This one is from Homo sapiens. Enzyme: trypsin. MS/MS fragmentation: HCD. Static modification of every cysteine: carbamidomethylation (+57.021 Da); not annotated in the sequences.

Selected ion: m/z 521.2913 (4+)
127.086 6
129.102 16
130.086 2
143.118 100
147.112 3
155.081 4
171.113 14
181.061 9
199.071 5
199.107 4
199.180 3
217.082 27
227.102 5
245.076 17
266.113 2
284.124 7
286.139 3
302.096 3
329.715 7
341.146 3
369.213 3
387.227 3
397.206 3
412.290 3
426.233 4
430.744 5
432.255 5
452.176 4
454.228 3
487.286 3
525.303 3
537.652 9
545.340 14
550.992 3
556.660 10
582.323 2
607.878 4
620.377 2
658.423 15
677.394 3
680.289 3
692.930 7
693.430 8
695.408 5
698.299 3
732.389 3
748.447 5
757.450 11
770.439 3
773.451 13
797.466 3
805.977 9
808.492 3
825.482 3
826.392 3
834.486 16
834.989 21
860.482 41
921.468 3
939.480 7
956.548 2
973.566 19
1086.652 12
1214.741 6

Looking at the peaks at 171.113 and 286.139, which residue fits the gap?
The gap is 115.026, which matches aspartate (D), residue mass 115.027.

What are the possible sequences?
GIDEGPEGLKLISDIIREK
P(correct): 0.99

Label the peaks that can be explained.
m/z 127.086: GP-CO internal
m/z 129.102: y_1-H2O
m/z 130.086: y_1-NH3
m/z 143.118: a_2
m/z 147.112: y_1
m/z 155.081: GP internal
m/z 171.113: b_2
m/z 199.107: PE-CO internal
m/z 217.082: DE-CO internal
m/z 227.102: PE internal
m/z 245.076: DE internal
m/z 266.113: EGP-H2O internal
m/z 284.124: EGP internal
m/z 286.139: b_3
m/z 302.096: DEG internal
m/z 329.715: y_5²⁺
m/z 341.146: GPEG internal
m/z 387.227: y_6²⁺
m/z 397.206: PEGL internal
m/z 412.290: GLKL internal
m/z 430.744: y_7²⁺
m/z 432.255: y_3
m/z 487.286: y_8²⁺
m/z 525.303: PEGLK internal
m/z 537.652: y_14³⁺
m/z 545.340: y_4
m/z 556.660: y_15³⁺
m/z 607.878: y_10²⁺
m/z 658.423: y_5
m/z 680.289: b_7-H2O
m/z 692.930: y_12²⁺
m/z 693.430: y_12²⁺+i
m/z 698.299: b_7
m/z 748.447: y_13-H2O²⁺
m/z 757.450: y_13²⁺
m/z 773.451: y_6
m/z 797.466: y_14-NH3²⁺
m/z 805.977: y_14²⁺
m/z 825.482: y_15-H2O²⁺
m/z 834.486: y_15²⁺
m/z 834.989: y_15²⁺+i
m/z 860.482: y_7
m/z 956.548: y_8-NH3
m/z 973.566: y_8
m/z 1086.652: y_9
m/z 1214.741: y_10